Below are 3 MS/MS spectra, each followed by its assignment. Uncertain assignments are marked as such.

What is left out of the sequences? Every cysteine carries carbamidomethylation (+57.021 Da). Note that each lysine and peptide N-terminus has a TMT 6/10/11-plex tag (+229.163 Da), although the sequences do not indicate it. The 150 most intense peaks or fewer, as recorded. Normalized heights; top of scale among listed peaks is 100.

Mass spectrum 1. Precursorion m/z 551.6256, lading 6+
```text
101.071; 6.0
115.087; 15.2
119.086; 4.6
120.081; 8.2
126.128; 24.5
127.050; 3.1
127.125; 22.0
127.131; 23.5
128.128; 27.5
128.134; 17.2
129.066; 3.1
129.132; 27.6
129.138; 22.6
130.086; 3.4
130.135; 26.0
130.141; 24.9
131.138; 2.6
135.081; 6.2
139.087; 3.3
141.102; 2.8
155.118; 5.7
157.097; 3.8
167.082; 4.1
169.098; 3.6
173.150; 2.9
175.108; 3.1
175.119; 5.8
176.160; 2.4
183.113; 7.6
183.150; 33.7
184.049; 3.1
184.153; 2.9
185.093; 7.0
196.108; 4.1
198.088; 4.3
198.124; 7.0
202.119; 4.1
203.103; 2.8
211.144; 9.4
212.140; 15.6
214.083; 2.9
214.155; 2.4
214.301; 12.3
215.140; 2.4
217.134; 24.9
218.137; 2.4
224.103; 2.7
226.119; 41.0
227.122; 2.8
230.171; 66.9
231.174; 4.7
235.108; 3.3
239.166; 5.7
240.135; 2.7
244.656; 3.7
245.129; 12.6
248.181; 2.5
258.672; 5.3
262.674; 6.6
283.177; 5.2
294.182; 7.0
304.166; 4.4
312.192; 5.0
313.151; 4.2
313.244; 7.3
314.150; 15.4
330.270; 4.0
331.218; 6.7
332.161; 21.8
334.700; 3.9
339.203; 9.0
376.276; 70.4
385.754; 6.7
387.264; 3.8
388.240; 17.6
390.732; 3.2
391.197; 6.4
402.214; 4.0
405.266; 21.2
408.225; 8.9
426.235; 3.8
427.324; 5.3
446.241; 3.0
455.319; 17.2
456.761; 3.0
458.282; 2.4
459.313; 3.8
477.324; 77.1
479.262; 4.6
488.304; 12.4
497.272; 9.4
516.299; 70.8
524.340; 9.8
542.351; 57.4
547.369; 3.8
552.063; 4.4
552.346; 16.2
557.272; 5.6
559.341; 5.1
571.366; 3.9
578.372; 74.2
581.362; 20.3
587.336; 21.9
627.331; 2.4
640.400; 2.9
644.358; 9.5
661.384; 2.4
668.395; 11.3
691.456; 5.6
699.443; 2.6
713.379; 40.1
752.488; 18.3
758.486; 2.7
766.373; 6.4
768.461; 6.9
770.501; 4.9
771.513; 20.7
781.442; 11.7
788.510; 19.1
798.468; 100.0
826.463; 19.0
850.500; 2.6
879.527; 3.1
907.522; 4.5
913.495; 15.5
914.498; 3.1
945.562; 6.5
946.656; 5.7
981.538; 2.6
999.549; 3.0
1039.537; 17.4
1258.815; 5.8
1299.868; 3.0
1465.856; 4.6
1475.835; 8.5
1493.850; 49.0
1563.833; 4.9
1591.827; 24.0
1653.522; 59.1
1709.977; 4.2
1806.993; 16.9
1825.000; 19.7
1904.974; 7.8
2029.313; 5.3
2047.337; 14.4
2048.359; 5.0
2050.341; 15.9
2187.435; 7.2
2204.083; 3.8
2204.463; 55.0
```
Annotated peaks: Imm-Q 101.071, Imm-F 120.081, reporter 126.128, reporter 127.125, reporter 127.131, reporter 128.128, reporter 128.134, reporter 129.132, reporter 129.138, reporter 130.135, reporter 130.141, reporter 131.138, whole tag 230.171, whole tag isotope 231.174, y2²⁺ 239.166, int PIT-H2O 294.182, int PIT 312.192, int SPQ 313.151, int PFS-H2O 314.150, b1 331.218, int PFS 332.161, int PQL 339.203, y1 376.276, y5-H2O²⁺ 385.754, b2 388.240, int SPQL 426.235, y2-H2O 459.313, y2 477.324, a3 488.304, int PQLSA 497.272, b3 516.299, int PFSPQ 557.272, a4 559.341, y3 578.372, b4 587.336, b5-NH3 627.331, b5 644.358, y4 691.456, int PKPF 699.443, b6-H3PO4 713.379, y5-H2O 770.501, y5 788.510, b7-H3PO4 826.463, b8-H3PO4 913.495, b8-H3PO4 isotope 914.498, b12-H3PO4 1591.827
Assignment: TGQAGS[+79.9663]LSGS[+79.9663]PKPFSPQLSAPITTK (confidence 0.70); TGQAGS[+79.9663]LSGSPKPFS[+79.9663]PQLSAPITTK (confidence 0.10); TGQAGSLS[+79.9663]GS[+79.9663]PKPFSPQLSAPITTK (confidence 0.05)

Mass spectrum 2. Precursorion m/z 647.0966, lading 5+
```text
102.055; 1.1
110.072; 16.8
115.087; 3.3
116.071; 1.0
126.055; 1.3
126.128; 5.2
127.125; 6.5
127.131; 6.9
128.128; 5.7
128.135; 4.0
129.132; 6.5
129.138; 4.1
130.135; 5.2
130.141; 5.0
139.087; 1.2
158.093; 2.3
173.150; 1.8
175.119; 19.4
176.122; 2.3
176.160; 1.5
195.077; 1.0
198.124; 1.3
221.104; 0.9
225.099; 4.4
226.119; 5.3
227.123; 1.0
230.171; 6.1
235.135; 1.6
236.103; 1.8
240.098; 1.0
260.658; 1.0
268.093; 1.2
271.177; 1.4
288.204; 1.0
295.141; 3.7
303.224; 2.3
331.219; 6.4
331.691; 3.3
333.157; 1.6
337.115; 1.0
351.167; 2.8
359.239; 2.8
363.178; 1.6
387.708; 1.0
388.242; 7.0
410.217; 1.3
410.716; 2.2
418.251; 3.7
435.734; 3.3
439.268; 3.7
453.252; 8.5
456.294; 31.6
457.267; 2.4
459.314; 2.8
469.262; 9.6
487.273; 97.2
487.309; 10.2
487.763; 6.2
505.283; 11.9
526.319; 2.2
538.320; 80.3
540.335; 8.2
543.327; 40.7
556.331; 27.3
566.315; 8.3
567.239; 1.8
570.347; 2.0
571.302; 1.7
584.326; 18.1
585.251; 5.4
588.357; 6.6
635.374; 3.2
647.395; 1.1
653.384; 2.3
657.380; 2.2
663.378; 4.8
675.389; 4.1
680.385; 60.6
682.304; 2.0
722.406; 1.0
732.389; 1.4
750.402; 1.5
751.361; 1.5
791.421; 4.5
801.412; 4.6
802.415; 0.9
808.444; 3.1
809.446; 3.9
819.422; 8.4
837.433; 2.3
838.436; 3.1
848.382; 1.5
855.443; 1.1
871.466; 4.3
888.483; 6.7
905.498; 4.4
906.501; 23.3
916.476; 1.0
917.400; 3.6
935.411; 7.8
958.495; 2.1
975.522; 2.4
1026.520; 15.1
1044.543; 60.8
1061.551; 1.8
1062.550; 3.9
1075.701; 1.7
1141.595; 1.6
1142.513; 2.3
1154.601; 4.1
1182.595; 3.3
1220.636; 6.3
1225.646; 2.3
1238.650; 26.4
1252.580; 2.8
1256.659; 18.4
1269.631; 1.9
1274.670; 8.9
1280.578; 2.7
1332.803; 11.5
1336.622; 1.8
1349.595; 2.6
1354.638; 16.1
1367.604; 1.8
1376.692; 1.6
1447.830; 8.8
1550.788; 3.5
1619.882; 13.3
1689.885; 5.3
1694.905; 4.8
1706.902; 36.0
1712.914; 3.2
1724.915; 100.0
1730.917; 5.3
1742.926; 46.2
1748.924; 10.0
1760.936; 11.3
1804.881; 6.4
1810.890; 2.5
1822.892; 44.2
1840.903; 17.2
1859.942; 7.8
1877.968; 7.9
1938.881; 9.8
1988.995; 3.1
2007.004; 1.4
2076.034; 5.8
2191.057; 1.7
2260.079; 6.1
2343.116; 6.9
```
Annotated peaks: Imm-E 102.055, reporter 126.128, reporter 127.125, reporter 127.131, reporter 128.128, reporter 128.135, reporter 129.132, reporter 129.138, reporter 130.135, reporter 130.141, y1-NH3 158.093, y1 175.119, y1 isotope 176.122, whole tag 230.171, a1 303.224, b1 331.219, y5³⁺ 359.239, b2 388.242, a3 459.314, b3 487.309, b4-H2O 570.347, b4 588.357, a5 647.395, b5-H2O 657.380, b5 675.389, y5 1075.701, y7 1332.803, y8 1447.830, y10 1619.882, y11-H2O 1730.917, y11 1748.924, y12-H2O 1859.942, y12 1877.968, y13-H2O 1988.995, y13 2007.004, y14-H3PO4 2076.034, y15-H3PO4 2191.057
Assignment: TGVTSTS[+79.9663]DS[+79.9663]EEEGDDQEGEKKR (confidence 0.40); TGVTST[+79.9663]SDS[+79.9663]EEEGDDQEGEKKR (confidence 0.30); TGVTST[+79.9663]S[+79.9663]DSEEEGDDQEGEKKR (confidence 0.15)

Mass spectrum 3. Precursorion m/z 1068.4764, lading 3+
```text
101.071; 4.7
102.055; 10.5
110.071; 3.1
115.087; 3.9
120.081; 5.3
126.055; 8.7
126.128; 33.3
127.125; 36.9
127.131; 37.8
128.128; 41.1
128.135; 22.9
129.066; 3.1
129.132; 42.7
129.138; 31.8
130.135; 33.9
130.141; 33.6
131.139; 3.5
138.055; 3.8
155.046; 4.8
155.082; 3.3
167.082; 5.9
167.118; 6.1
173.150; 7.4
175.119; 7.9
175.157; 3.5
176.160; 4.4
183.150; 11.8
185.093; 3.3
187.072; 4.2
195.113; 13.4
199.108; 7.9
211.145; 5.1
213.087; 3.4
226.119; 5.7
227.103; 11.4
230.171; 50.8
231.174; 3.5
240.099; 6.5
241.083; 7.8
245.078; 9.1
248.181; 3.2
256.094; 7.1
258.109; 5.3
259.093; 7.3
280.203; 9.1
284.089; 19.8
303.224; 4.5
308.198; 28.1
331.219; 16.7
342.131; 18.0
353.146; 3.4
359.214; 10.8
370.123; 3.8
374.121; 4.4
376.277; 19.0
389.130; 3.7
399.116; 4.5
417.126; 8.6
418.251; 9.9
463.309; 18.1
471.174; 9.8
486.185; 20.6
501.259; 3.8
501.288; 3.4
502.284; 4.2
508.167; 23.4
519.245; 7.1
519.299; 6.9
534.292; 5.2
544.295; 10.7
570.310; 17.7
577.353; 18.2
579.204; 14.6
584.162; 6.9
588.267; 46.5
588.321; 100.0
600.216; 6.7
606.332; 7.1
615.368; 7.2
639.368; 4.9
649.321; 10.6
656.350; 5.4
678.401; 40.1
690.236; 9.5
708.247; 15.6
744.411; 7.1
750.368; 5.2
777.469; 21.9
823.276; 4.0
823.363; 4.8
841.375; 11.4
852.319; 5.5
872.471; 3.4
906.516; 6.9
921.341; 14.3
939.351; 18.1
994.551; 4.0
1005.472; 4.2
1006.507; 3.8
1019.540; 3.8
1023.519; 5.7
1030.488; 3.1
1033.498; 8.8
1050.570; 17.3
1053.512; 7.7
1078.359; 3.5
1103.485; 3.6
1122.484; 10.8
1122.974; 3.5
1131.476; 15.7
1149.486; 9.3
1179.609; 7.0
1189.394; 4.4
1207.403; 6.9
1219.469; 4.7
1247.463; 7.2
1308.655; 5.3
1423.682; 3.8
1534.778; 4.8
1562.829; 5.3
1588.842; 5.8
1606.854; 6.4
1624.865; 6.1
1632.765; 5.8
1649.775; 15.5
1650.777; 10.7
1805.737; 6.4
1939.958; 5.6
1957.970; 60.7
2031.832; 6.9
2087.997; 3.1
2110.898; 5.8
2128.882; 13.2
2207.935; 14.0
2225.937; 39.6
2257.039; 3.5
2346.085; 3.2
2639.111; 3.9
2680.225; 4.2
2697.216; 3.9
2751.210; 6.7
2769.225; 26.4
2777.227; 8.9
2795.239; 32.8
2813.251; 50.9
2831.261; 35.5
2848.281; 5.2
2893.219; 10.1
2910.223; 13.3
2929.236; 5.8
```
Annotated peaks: Imm-E 102.055, reporter 126.128, reporter 127.125, reporter 127.131, reporter 128.128, reporter 128.135, reporter 129.132, reporter 129.138, reporter 130.135, reporter 130.141, reporter 131.139, whole tag 230.171, whole tag isotope 231.174, int PLP 308.198, a1 331.219, int PED 342.131, b1 359.214, int EDE 374.121, y1 376.277, y2 463.309, int PEDE 471.174, b2 519.245, int PPLPE 534.292, y3 577.353, b3-H3PO4 588.267, int PEDEE 600.216, int PPLPED 649.321, y4 678.401, y5 777.469, b5-H2O 852.319, y6 906.516, b6-H3PO4 939.351, y8 1050.570, b8-H3PO4 1149.486, y9 1179.609, a8 1219.469, b8 1247.463, y10 1308.655, y11 1423.682, y13 1649.775, y13 isotope 1650.777
Assignment: ECS[+79.9663]PSS[+79.9663]PLPPLPEDEEGSEVTNSK (confidence 0.75); ECS[+79.9663]PS[+79.9663]SPLPPLPEDEEGSEVTNSK (confidence 0.25)

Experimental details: Species sampled: Homo sapiens. The digest was prepared with trypsin. Recorded on Q Exactive HF-X. Where isotope peaks gave a fragment's charge, it was converted to its singly charged m/z.